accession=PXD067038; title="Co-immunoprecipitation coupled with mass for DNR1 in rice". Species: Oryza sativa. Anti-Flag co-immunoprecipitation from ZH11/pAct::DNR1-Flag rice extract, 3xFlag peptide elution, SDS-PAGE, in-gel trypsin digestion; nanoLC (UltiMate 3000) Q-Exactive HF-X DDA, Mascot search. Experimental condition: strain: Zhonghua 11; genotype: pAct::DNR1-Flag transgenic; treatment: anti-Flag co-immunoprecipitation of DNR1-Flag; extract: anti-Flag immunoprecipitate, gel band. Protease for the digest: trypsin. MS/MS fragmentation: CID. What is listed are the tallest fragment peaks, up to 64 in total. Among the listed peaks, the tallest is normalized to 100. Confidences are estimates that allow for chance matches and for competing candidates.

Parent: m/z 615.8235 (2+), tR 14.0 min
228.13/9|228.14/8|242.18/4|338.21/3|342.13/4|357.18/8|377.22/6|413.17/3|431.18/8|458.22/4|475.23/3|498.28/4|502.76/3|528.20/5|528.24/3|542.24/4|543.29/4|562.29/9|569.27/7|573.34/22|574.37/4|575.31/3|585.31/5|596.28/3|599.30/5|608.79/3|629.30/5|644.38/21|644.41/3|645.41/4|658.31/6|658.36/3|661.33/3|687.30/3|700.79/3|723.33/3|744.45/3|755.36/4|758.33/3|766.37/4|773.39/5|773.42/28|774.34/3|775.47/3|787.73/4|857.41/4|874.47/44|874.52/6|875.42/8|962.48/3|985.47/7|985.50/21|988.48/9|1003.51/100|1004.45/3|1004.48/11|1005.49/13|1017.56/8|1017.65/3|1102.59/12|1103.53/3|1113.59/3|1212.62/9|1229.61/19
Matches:
#1 [Carbamidomethyl]-AVETEAPVMVK - 0.85
#2 something unlisted - 0.15
Mods: carbamidomethylation on the N-terminus; Chemical formula: C53H91N13O18S; Error: -0.1 ppm; Matched intensity: 57%; Cleavages seen: 9 of 10; From protein: Os01g0178000 protein (P0509B06.2-1, A2ZPW5)
Fragment annotation: b2 at 228.13; b3 at 357.18; y3 at 377.22; internal-ETEA at 431.18; b4 at 458.22; b5-H2O at 569.27; y5 at 573.34; y6 at 644.38; b6 at 658.31; b7 at 755.36; y7 at 773.42; y8 at 874.47; b9 at 985.47; y9-H2O at 985.50; y9 at 1003.51; y10 at 1102.59